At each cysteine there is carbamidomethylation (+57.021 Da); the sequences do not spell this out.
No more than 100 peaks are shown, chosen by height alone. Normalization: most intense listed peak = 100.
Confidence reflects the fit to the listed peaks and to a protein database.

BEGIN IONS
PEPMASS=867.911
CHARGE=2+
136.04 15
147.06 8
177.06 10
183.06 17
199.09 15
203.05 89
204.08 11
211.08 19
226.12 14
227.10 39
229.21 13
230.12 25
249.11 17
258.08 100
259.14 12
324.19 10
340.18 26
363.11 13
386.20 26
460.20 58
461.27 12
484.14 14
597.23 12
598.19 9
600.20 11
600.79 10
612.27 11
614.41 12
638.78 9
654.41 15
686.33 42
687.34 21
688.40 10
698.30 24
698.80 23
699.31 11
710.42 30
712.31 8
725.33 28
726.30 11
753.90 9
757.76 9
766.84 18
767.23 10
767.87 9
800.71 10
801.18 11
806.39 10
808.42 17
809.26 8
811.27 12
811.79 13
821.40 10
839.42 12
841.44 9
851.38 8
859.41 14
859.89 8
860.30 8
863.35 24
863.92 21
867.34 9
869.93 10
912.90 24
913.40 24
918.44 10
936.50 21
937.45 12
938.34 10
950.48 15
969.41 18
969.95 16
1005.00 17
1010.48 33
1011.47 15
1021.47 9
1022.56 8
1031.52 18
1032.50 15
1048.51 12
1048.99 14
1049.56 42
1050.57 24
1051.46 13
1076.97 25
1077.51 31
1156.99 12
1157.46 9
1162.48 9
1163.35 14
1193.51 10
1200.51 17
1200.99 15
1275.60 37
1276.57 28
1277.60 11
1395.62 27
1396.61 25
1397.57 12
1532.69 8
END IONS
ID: SDGAELLMFLNHMEK (very strong)
PTMs: none
Chemical formula: C75H119N19O24S2
Calculated monoisotopic mass: 1733.8117 Da
Intensity explained: 24%
Cleavages seen: 7 of 14
Protein: Sacsin (SACS, Q9NZJ4)
Location: 2732-2746
Order not fixed by the main ion series: S1-D2, G3-E5, F9-L10, N11-E14
Marked peaks:
y1: 147.06
b2: 203.05
b5: 460.20
b5 isotope: 461.27
b7: 686.33
b7 isotope: 687.34
y13 2+: 766.84
y7: 918.44
y8: 1049.56
y8 isotope: 1050.57
b10: 1077.51
y9: 1162.48
y10: 1275.60
y10 isotope: 1276.57
y13: 1532.69

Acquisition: Organism(s): Homo sapiens. Conditions of this sample: material: cervical cytology cells (ThinPrep liquid-based sample); method: Orbitrap Fusion, DDA. Cleaved with trypsin. The fragment scans are low resolution (about ±0.5 m/z).